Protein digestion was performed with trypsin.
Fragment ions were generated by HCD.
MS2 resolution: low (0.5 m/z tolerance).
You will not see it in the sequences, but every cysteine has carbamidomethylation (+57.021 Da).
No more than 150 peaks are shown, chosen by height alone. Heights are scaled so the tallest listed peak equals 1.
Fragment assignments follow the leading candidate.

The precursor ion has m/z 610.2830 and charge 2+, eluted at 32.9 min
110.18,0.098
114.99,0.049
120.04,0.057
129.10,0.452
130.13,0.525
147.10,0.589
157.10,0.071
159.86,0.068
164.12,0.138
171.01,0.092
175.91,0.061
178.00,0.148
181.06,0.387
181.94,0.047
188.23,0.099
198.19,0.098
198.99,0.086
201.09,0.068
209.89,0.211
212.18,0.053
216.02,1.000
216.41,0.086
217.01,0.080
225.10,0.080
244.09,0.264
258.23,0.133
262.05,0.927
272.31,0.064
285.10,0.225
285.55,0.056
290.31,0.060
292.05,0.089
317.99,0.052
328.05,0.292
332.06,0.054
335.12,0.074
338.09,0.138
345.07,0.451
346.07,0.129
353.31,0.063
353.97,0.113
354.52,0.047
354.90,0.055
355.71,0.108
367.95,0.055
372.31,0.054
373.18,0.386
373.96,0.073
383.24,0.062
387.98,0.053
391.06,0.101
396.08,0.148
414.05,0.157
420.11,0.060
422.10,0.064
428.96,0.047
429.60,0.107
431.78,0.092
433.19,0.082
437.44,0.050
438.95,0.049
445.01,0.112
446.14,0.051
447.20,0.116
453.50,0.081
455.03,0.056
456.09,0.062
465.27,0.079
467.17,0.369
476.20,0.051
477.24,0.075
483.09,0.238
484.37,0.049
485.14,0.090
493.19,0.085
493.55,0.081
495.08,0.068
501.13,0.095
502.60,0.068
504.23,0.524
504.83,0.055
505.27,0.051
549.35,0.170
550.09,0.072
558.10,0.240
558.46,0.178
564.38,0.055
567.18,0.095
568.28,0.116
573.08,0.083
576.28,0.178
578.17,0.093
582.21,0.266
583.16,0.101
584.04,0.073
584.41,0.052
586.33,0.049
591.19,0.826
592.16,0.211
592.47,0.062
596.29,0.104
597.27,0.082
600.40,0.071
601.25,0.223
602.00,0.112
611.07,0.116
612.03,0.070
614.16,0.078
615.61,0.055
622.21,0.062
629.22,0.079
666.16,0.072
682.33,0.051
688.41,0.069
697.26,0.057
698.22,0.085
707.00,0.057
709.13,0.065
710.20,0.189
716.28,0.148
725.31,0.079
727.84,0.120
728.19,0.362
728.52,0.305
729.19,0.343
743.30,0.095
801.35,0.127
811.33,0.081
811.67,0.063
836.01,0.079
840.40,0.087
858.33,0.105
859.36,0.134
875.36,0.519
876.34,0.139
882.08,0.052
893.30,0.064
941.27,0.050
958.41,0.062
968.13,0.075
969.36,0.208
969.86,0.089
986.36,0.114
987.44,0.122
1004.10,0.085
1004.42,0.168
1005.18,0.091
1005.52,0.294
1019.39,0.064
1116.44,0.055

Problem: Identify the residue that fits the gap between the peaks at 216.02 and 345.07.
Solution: It works out to 129.05, which fits glutamate (E) (residue mass 129.04).

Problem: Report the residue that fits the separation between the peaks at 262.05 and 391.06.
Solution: The gap is 129.01, which matches glutamate (E), residue mass 129.04.

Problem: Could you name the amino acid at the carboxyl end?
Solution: K (lysine).

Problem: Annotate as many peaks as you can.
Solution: imm(F) 120.04, y1-H2O+ 129.10, y1+ 147.10, b2+ 216.02, y2-H2O+ 244.09, y2+ 262.05, b3-NH3+ 328.05, b3+ 345.07, y3+ 391.06, y4+ 504.23, y5+ 591.19, y5+ M+1 592.16, b5+ 629.22, b6-H2O+ 698.22, b6+ 716.28, y6+ 728.19, b7-H2O+ 811.33, y7-NH3+ 858.33, y7+ 875.36, y7+ M+1 876.34, b8-NH3+ 941.27, b8+ 958.41, y8-H2O+ 986.36, y8+ 1004.42

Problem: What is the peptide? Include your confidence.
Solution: SQEFHSLEDK, very strong, 99%

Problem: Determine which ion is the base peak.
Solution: Peak at m/z 216.02, assigned b2+: the first 2 residues (SQ), charge 1+.

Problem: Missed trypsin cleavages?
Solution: None present.